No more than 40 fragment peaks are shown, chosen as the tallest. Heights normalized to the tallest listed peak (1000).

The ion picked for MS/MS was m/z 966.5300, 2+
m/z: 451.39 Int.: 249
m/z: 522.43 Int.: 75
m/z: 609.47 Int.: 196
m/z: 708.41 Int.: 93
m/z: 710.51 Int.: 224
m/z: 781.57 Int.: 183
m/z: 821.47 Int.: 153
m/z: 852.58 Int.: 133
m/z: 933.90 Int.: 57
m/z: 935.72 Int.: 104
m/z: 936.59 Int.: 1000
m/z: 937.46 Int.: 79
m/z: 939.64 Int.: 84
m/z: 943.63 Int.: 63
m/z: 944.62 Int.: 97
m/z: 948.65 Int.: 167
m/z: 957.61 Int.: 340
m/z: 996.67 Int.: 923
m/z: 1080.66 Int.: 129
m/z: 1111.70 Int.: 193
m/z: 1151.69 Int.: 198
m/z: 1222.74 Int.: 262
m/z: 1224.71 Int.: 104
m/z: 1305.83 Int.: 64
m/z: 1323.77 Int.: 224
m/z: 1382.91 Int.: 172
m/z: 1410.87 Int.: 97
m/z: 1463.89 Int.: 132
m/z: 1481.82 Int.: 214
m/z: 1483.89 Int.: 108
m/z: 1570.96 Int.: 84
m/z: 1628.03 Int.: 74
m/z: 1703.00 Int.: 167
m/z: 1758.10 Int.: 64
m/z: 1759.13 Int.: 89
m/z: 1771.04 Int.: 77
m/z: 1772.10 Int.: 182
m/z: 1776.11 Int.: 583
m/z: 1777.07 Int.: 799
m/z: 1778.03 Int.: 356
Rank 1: [TMTpro]-GSTGTLDASAGTSAK[TMTpro] (95%)
Mods: a TMTpro tag on the N-terminus and a TMTpro tag on K15; Formula: C68[13C]14H140N18[15N]4O30; Calculated mass: 1931.0457 Da; Error: -0.1 ppm; Matched intensity: 57%; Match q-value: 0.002; Taxon: Streptomyces venezuelae; Observed mass: 1931.045 Da; Peptide ends: one end was not made by the enzyme
Annotation:
- y1, 451.39
- y3, 609.47
- y4, 710.51
- y8, 996.67
- y9, 1111.70
- y10, 1224.71
- y12, 1382.91
- y13, 1483.89
- y14, 1570.96
- b5, 708.41
- b6, 821.47
- b7, 936.59
- b11, 1222.74
- b12, 1323.77
- b13, 1410.87
- b14, 1481.82
- b12-H2O, 1305.83
- b14-H2O, 1463.89
- precursor-H2O^2+, 957.61
- b7 isotope, 937.46

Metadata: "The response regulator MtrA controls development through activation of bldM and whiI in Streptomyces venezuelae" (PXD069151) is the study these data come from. In terms of species, the sample is from Streptomyces venezuelae. The study asks how the response regulator MtrA controls development in Streptomyces venezuelae, whose deletion mutant is bald on R2YE but sporulates on MYM agar. Wild-type and mtrA deletion strains were grown on MYM or R2YE (without glucose) agar and compared by TMT-multiplexed proteomics. The proteins underwent trypsin digestion. Precursors were fragmented using CID; instrument: Orbitrap Eclipse. Fragment masses are of low resolution, good to about 0.5 m/z.